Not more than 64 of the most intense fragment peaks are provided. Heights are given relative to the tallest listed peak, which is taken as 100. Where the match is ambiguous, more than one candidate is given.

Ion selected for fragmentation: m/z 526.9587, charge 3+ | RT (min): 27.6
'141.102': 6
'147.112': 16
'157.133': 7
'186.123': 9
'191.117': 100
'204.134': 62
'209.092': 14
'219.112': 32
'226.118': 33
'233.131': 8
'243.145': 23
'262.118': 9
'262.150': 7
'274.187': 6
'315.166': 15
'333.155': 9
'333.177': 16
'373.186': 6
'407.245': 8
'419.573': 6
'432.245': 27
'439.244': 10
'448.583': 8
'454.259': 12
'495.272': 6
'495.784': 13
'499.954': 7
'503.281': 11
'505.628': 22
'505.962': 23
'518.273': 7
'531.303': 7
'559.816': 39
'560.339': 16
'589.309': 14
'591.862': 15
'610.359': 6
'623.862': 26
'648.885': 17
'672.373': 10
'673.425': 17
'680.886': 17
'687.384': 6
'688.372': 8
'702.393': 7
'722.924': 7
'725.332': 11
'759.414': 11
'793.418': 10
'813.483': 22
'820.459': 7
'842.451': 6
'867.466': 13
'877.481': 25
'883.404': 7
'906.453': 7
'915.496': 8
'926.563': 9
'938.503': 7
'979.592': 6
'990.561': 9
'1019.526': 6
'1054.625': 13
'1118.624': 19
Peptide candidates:
* AFNKGALGM(+15.99)LKVEGK	confident
Elemental formula: C70H119N19O20S; Precursor mass error: -3.6 ppm; Bonds covered: 14 of 14; Protein: Copper-containing nitrite reductase (Fjoh_2418, A5FH74); Taxon: Flavobacterium johnsoniae; Stretches of unproven order: none
Annotated peaks: 147.112 = y(1) +K; 204.134 = y(2) +G; 333.177 = y(3) +E; 432.245 = y(4) +V; 560.339 = y(5) +K; 673.425 = y(6) +L; 820.459 = y(7) +M(+15.99); 877.481 = y(8) +G; 439.244 = y(8)^2; 990.561 = y(9) +L; 495.784 = y(9)^2; 531.303 = y(10)^2 +A; 1118.624 = y(11) +G; 559.816 = y(11)^2; 680.886 = y(13)^2 +NK; 454.259 = y(13)^3; 503.281 = y(14)^3 +F; 219.112 = b(2) +AF; 333.155 = b(3) +N; 518.273 = b(5) +KG; 589.309 = b(6) +A; 702.393 = b(7) +L; 759.414 = b(8) +G; 906.453 = b(9) +M(+15.99); 1019.526 = b(10) +L; 688.372 = b(13)^2 +KVE; 186.123 = y(2)-H2O; 315.166 = y(3)-H2O; 813.483 = y(8)-CH4SO; 407.245 = y(8)-CH4SO^2; 926.563 = y(9)-CH4SO; 1054.625 = y(11)-CH4SO; 648.885 = y(13)-CH4SO^2; 672.373 = y(13)-NH3^2; 842.451 = b(9)-CH4SO; 191.117 = a(2); 505.628 = parent-CH4SO^3; 243.145 = int(NK); 262.118 = int(FN); 505.962 = parent-CH4SO^3 iso1

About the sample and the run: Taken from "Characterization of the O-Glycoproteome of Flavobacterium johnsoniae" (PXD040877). Sampled organism(s): Flavobacterium johnsoniae UW101. Sample details: strain: UW101; extract: SDS-PAGE gel bands, trypsin digest. Enzyme: trypsin. Acquisition instrument: Orbitrap Fusion Lumos.